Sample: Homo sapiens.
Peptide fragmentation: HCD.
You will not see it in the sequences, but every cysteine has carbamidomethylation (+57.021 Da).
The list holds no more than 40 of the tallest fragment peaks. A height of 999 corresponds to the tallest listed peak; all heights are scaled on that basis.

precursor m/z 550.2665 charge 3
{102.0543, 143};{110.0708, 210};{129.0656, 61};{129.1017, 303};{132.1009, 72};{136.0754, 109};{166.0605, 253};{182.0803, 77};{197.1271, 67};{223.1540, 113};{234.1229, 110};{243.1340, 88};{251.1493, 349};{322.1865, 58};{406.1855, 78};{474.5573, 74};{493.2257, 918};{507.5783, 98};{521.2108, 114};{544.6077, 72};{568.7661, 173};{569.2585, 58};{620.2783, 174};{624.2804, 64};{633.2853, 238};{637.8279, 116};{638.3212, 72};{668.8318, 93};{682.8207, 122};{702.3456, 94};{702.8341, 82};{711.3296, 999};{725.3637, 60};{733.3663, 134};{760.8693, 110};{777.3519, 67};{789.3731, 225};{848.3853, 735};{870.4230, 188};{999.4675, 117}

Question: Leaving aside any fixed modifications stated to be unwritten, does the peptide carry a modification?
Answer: No modifications to list.

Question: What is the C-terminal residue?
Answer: It is arginine (R).

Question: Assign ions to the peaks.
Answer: 406.1855: y3, 521.2108: y4, 620.2783: y5, 733.3663: y6, 870.4230: y7, 999.4675: y8, 568.7661: y9(2+), 633.2853: y10(2+), 682.8207: y11(2+), 711.3296: y12(2+), 474.5573: y12(3+), 760.8693: y13(2+), 507.5783: y13(3+), 789.3731: y14(2+), 129.0656: b2, 624.2804: y10-H2O(2+), 223.1540: internal HL-CO, 251.1493: internal HL, 102.0543: imm. E, 110.0708: imm. H

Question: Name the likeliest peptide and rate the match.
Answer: AGVGVEHEHLVDCAR
Probability: 99%
Close rivals: none in contention